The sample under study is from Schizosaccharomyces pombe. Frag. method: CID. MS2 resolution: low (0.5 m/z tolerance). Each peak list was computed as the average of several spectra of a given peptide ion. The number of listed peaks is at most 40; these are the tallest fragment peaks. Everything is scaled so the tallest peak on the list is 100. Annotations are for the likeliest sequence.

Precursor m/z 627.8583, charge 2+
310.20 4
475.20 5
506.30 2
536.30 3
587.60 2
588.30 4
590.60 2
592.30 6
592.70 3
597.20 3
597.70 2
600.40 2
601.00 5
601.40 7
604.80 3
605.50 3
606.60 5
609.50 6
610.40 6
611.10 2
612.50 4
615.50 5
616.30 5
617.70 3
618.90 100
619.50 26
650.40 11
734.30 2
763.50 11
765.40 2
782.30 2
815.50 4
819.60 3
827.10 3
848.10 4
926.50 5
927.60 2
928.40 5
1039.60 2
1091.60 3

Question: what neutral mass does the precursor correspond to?
By the relation M = (m/z − 1.00728) × 2, M is 1253.702 Da.

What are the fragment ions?
310.20 is y2 | 475.20 is b4-NH3 | 536.30 is y4 | 588.30 is b5-NH3 | 618.90 is precursor-H2O++ | 650.40 is y5 | 763.50 is y6 | 815.50 is b7-NH3 | 926.50 is y7 | 1039.60 is y8 | 1091.60 is b9-NH3

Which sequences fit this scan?
QSLYLNLLYK (confident, 99%)

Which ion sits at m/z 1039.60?
The m/z 1039.60 peak is y8, meaning the last 8 residues (LYLNLLYK), charge 1+.

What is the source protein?
Uncharacterized protein C4F10.09c (SPAC4F10.09c, O36021), residues 450 to 459.